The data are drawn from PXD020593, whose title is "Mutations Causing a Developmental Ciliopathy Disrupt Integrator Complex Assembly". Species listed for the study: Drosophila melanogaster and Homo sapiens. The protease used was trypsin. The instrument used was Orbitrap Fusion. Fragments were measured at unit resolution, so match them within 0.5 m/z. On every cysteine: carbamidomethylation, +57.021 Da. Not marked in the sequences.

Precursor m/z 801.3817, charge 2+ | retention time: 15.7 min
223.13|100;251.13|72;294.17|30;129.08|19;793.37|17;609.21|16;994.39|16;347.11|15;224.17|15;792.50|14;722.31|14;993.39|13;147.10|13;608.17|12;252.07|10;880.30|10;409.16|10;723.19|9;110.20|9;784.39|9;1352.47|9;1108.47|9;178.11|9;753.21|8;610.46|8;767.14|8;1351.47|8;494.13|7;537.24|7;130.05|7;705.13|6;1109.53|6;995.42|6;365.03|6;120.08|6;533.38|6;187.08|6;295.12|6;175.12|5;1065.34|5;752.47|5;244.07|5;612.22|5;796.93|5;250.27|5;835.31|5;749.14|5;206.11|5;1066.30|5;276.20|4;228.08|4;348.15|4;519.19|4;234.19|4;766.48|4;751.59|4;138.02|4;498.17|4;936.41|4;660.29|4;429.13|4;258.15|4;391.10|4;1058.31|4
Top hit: HINEDGTINAQDFK
Match confidence: 99%
Modifications: none | Formula: C68H104N20O25 | Monoisotopic mass: 1600.7481 Da | Protein match: U5 small nuclear ribonucleoprotein 200 kDa helicase (Brr2, Q9VUV9) | Protein positions: 524-537 | Neutral mass: 1600.749 Da | Order not fixed by the main ion series: H1-I2
Ions assigned:
120.08 immonium F
129.08 y1-H2O
147.10 y1
223.13 a2
251.13 b2
276.20 y2-H2O
294.17 y2
347.11 b3-H2O
365.03 b3
391.10 y3-H2O
409.16 y3
494.13 b4
519.19 y4-H2O
537.24 y4
608.17 y5
609.21 b5
722.31 y6
767.14 b7
792.50 p-H2O(2+)
793.37 p-NH3(2+)
835.31 y7
880.30 b8
936.41 y8
993.39 y9
994.39 b9
995.42 b9+i
1065.34 b10
1108.47 y10
1109.53 y10+i
1351.47 y12